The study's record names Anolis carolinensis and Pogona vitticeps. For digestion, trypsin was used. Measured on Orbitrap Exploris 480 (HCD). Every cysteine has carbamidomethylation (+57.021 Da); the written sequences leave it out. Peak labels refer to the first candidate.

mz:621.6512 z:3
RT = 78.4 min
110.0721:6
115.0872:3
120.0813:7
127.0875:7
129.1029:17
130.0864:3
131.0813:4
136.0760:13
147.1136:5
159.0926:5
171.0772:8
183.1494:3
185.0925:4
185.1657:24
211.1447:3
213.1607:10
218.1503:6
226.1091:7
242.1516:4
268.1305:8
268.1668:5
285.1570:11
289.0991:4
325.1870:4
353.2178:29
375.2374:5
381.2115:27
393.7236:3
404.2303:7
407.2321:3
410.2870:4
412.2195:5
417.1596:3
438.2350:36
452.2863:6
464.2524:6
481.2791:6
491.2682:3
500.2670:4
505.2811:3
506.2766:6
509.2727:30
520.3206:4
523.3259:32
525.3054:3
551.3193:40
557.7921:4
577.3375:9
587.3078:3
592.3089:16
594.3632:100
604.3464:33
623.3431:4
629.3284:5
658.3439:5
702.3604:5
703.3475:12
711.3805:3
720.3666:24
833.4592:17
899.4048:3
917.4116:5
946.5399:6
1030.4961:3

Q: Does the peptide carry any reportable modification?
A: The answer is no.

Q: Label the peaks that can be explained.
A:
  147.1136 y1 +K
  218.1503 y2 +A
  404.2303 y3 +W
  505.2811 y4 +T
  592.3089 y5 +S
  720.3666 y6 +Q
  833.4592 y7 +I
  946.5399 y8 +L
  213.1607 b2 +VL
  500.2670 b5 +SAE
  917.4116 b8 +ECQ
  1030.4961 b9 +L
  129.1029 y1-H2O
  130.0864 y1-NH3
  702.3604 y6-H2O
  703.3475 y6-NH3
  353.2178 b4-H2O
  899.4048 b8-H2O
  185.1657 a2
  159.0926 imm. W

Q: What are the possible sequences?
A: VLSAEECQLIQSTWAK
Reliability: 99%

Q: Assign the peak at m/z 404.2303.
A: That's y3 at m/z 404.2303, in other words the last 3 residues (WAK), charge 1+.

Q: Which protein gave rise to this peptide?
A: Hemoglobin subunit alpha-D-like (LOC110089112, A0A6J0V5V6, Pogona vitticeps), residues 2 to 17.